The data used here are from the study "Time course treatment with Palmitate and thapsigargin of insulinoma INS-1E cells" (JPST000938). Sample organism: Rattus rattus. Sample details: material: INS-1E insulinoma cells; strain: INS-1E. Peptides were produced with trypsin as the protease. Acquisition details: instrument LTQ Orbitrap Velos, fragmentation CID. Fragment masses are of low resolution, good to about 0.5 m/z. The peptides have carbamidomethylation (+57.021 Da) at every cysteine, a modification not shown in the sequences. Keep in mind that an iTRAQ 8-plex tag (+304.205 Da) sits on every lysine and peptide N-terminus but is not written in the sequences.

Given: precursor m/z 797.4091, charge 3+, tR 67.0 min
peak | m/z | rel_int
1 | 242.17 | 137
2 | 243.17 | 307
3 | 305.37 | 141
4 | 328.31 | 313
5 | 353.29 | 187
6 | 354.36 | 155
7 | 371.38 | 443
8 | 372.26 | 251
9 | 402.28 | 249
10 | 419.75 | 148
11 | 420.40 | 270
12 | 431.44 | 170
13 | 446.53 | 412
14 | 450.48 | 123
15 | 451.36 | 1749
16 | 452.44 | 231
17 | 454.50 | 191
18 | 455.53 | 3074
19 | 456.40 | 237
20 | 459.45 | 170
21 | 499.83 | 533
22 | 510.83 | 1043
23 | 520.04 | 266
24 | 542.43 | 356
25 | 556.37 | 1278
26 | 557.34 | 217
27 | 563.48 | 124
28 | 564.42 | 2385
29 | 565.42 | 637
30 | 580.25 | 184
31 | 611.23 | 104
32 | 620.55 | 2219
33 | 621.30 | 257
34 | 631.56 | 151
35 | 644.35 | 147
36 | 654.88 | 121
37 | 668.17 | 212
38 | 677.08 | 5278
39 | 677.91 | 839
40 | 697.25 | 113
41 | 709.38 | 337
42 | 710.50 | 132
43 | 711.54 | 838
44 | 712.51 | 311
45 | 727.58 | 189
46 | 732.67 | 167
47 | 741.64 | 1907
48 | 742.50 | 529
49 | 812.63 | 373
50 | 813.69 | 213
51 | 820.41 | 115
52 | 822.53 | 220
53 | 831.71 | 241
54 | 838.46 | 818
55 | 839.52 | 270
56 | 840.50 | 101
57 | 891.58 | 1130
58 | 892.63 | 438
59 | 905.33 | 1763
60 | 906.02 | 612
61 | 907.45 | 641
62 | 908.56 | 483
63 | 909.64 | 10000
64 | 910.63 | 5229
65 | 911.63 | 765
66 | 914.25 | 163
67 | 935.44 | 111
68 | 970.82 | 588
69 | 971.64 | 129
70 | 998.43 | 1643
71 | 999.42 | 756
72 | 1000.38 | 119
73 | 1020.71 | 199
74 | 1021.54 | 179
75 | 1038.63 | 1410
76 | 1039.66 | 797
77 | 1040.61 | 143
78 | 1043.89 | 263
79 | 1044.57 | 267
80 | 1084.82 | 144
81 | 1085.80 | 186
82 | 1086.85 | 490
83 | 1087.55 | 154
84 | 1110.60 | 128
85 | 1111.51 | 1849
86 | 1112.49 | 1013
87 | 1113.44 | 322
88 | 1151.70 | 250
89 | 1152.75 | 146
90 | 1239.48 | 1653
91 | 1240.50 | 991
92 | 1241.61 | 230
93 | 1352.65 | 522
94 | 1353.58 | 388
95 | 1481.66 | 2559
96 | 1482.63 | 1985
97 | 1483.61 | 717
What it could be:
1. DCEECIQLEPTFIK [99%]
Elemental formula: C90[13C]14H168N24[15N]2O33S2; Calculated mass: 2389.2119 Da; Bond coverage: 13 of 13; Source protein: Stress-induced-phosphoprotein 1 (Stip1, O35814); Observed mass: 2389.205 Da; Residues whose order the peaks leave open: none
Ion assignments:
m/z 420.40: b1
m/z 451.36: y1
m/z 452.44: y1 iso1
m/z 455.53: y5^2
m/z 520.04: y6^2
m/z 556.37: b6^2
m/z 564.42: y2
m/z 565.42: y2 iso1
m/z 620.55: b7^2
m/z 677.08: b8^2
m/z 709.38: b3
m/z 710.50: b3 iso1
m/z 711.54: y3
m/z 712.51: y3 iso1
m/z 741.64: b9^2
m/z 812.63: y4
m/z 813.69: y4 iso1
m/z 838.46: b4
m/z 839.52: b4 iso1
m/z 891.58: y5-H2O
m/z 906.02: y12^2
m/z 909.64: y5
m/z 910.63: y5 iso1
m/z 998.43: b5
m/z 999.42: b5 iso1
m/z 1038.63: y6
m/z 1039.66: y6 iso1
m/z 1111.51: b6
m/z 1112.49: b6 iso1
m/z 1151.70: y7
m/z 1152.75: y7 iso1
m/z 1239.48: b7
m/z 1240.50: b7 iso1
m/z 1352.65: b8
m/z 1353.58: b8 iso1
m/z 1481.66: b9
m/z 1482.63: b9 iso1